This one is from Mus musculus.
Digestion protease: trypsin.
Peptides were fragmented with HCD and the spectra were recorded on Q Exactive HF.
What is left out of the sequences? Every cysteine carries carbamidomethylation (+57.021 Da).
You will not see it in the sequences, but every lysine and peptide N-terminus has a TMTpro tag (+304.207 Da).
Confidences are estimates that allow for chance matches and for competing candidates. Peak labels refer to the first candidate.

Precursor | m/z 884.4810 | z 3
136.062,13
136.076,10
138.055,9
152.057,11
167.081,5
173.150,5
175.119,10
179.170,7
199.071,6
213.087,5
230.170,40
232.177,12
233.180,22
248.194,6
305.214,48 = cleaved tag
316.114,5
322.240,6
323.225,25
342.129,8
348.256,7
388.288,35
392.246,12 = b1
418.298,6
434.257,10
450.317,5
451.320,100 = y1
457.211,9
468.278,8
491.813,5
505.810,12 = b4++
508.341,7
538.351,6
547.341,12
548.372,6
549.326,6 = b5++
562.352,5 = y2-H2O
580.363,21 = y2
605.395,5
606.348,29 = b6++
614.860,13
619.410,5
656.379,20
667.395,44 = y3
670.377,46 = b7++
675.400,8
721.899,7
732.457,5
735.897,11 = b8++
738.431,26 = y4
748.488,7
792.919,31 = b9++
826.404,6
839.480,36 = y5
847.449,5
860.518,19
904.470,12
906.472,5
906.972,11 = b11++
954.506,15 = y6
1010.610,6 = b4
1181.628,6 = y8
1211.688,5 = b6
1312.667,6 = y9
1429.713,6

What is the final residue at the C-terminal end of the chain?
The residue is lysine (K).

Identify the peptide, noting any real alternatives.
{"SKGESNQMNLDTASEK": "99%"}

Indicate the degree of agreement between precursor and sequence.
The error is +6.0 ppm relative to the theoretical m/z of 884.4757.

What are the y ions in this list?
y1, y2, y3, y4, y5, y6, y8 and y9.

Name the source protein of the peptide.
E3 ubiquitin-protein ligase RING2 (Rnf2, Q9CQJ4), residues 274 to 289.

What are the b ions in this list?
b1, b4, b5, b6, b7, b8, b9 and b11.